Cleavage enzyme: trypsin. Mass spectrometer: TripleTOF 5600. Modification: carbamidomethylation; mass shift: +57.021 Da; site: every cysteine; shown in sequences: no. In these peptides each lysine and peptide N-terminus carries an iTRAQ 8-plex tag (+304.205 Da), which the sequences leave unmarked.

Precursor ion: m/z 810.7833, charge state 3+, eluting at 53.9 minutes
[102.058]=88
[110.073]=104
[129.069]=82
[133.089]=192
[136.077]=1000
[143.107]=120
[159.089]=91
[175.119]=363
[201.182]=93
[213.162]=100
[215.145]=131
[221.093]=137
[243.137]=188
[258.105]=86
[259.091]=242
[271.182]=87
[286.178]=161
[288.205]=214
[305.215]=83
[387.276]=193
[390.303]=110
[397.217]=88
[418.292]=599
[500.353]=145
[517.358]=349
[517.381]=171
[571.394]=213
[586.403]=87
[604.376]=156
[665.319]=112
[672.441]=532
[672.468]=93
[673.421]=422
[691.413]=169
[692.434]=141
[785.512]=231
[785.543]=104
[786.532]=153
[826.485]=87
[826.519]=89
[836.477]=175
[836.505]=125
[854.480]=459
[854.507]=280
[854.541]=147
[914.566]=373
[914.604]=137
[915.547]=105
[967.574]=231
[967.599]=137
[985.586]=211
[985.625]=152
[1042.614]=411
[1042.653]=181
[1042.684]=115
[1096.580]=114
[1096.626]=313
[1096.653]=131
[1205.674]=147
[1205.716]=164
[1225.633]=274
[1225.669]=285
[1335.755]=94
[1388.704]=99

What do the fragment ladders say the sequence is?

For precursor m/z 810.7833 and charge 3+: neutral mass 2429.328 Da.

From the C-terminus, the y series, with water plus one proton (19.018) as its origin:
y1 175.119: +156.101 = R
y2 288.205: +113.086 = L/I
y3 387.276: +99.071 = V
y4 500.353: +113.077 = L/I
y5 571.394: +71.041 = A
y6 672.441: +101.047 = T
y7 785.512: +113.071 = L/I
y8 914.566: +129.054 = E
y9 985.586: +71.020 = A
y10 1042.614: +57.028 = G
y11 1205.674: +163.060 = Y
MH+ minus the last y ion: 1224.66 = a stretch of undetermined residues

For the b series, read from the N-terminus and start from a proton (1.007):
b1 418.292: +417.285 = L/I with the terminal +304.21
b2 517.358: +99.066 = V
b(n) 854.480: +337.122 = a stretch of undetermined residues
b(n) 967.574: +113.094 = L/I
b(n) 1096.626: +129.052 = E
b(n) 1225.669: +129.043 = E

These singly charged ions give only part of the sequence: LV[gap 337.122]LEEYGAELTALVLR. L = Leu or Ile.

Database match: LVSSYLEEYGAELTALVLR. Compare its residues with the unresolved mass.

SSY weighs 337.127, for the gap of 337.122.
Its calculated mass is 2429.336 Da, and the precursor gives 2429.328.

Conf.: 99%
Labelled peaks: 136.077 is imm. Y, 175.119 is y1, 221.093 is int YG, 259.091 is int EE, 271.182 is y2-NH3, 288.205 is y2, 387.276 is y3, 390.303 is a1, 418.292 is b1, 500.353 is y4, 517.358 is b2, 571.394 is y5, 672.441 is y6, 673.421 is b4-H2O, 785.512 is y7, 836.477 is b5-H2O, 854.480 is b5, 914.566 is y8, 967.574 is b6, 967.599 is y9-H2O, 985.586 is y9, 1042.614 is y10, 1096.626 is b7, 1205.674 is y11, 1225.669 is b8, 1388.704 is b9